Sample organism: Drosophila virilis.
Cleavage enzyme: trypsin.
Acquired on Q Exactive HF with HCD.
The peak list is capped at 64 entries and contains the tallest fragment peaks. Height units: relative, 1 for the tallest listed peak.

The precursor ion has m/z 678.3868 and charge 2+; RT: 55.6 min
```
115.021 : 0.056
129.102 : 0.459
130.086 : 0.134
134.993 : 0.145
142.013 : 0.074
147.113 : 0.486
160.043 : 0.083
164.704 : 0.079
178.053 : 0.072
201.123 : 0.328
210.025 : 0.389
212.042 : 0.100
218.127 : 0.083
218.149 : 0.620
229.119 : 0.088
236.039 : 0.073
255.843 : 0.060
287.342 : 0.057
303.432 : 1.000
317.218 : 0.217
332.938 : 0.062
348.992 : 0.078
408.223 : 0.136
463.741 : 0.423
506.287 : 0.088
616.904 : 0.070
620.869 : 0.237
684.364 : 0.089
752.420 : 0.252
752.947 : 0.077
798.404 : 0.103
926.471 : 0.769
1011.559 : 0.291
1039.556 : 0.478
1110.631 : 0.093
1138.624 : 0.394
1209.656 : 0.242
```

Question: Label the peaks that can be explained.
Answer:
926.471: b8
218.149: y2
147.113: y1
1039.556: b9
129.102: y1-H2O
463.741: b8^2
1138.624: b10
201.123: a2
1011.559: a9
1209.656: b11
620.869: y11^2
317.218: y3
130.086: y1-NH3
798.404: b7
1110.631: y10-NH3
684.364: b6
229.119: b2

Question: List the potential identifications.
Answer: DLDRIANQIVAK (99%)

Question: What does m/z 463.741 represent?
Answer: Assignment for m/z 463.741: b8^2, i.e. the first 8 residues (DLDRIANQ), charge 2+.